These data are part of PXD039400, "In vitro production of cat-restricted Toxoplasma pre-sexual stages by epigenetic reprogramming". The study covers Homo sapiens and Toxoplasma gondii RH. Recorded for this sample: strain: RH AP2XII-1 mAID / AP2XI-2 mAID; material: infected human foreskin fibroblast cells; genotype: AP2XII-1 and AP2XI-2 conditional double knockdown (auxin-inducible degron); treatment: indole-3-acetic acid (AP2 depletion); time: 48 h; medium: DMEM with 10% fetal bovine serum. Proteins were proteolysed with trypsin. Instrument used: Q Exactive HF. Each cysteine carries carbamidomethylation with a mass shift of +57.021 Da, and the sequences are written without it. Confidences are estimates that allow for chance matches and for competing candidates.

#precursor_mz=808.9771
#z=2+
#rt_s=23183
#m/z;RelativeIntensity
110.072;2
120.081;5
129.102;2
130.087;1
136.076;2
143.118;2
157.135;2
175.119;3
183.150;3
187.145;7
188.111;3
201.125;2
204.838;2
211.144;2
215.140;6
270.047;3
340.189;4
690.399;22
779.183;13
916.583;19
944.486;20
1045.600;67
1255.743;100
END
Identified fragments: 175.119 -> y1 +R, 690.399 -> y6, 1045.600 -> y9 +ELL, 1255.743 -> y11 +PL, 215.140 -> b2 +TI, 187.145 -> a2, 183.150 -> int PL-CO, 211.144 -> int PL, 340.189 -> int PLE, 120.081 -> F immonium
ID: TIFPLELLLTGFPR (prob. 90%)
Modified residues: none; Monoisotopic mass: 1615.9338 Da; Matched intensity: 75%; Cleavages seen: 5 of 13; Source protein: Centromere/microtubule binding protein,putative (BN1205_031650, B9PZG9); Protein positions: 277-290; Measured neutral mass: 1615.940 Da; Order not shown by the fragments: T1-I2, P4-L5, E6-L8, L9-P13